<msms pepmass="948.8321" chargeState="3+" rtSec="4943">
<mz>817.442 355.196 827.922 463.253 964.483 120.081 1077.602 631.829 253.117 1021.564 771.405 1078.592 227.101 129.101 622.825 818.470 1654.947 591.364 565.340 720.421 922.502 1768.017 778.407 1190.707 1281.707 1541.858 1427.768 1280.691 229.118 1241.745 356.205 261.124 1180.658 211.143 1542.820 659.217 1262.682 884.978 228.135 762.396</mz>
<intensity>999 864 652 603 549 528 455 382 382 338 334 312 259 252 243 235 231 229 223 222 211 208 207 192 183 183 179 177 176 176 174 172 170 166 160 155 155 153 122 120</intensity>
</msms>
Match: VEIQHLSDVGTTFNLILM(ox)PEKPISF
Estimated confidence: fairly confident, 90%
Calculated mass: 2843.4779 Da
Precursor error: -1.2 ppm
Matched intensity: 41%
Observed mass: 2843.474 Da
Fragment ions: 120.081 imm(F) | 229.118 b2+ | 253.117 y2+ | 355.196 int. PEK | 463.253 y4+ | 817.442 y7+ | 827.922 b15++ | 964.483 y8+

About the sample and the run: The sample analysed here came from Homo sapiens. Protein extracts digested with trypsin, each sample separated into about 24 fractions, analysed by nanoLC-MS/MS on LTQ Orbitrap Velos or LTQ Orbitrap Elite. Fragmentation = HCD.